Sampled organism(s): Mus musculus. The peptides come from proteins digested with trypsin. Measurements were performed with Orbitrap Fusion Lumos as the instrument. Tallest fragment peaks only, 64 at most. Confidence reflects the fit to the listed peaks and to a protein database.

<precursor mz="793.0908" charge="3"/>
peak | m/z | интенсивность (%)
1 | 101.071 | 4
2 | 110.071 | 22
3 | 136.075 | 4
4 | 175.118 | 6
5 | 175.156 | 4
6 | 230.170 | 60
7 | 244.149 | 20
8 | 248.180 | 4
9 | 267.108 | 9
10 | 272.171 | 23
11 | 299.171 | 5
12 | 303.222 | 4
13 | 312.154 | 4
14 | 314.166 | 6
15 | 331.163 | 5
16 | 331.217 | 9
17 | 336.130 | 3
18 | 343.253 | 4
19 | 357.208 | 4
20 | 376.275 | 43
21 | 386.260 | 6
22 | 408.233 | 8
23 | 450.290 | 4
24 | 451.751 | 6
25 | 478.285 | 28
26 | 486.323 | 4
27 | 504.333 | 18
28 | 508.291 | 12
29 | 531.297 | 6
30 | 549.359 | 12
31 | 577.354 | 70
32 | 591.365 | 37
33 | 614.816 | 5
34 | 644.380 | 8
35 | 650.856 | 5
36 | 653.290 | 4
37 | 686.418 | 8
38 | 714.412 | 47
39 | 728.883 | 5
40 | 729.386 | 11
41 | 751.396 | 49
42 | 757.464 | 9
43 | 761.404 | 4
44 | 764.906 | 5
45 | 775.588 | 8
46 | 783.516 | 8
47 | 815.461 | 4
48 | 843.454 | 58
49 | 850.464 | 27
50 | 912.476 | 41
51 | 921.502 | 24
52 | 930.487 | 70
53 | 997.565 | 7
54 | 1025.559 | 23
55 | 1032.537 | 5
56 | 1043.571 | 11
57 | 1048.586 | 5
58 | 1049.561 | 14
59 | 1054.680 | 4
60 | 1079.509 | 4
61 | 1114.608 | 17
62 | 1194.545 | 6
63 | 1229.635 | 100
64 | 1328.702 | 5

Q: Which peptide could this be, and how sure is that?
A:
* [TMT6plex]-TFVHESLADVQAVC[Carbamidomethyl]SQK[TMT6plex] (confidence 99%)

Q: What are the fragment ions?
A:
101.071 imm. Q
110.071 imm. H
230.170 whole tag
267.108 int(HE)
299.171 int(VQA)
303.222 a1
331.217 b1
376.275 y1
450.290 a2
478.285 b2
486.323 y2-H2O
504.333 y2
549.359 a3
577.354 b3
591.365 y3
686.418 a4
714.412 b4
728.883 b11^2
751.396 y4
815.461 a5
843.454 b5
850.464 y5
912.476 b6-H2O
921.502 y6
930.487 b6
1025.559 b7-H2O
1032.537 y7-NH3
1043.571 b7
1049.561 y7
1114.608 b8
1229.635 b9
1328.702 b10

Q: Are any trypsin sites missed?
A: The peptide contains none.

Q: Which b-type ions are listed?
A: b1, b2, b3, b4, b5, b6, b7, b8, b9, b10 and b11.

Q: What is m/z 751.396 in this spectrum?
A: m/z 751.396: y4, the last 4 residues (CSQK), charge 1+.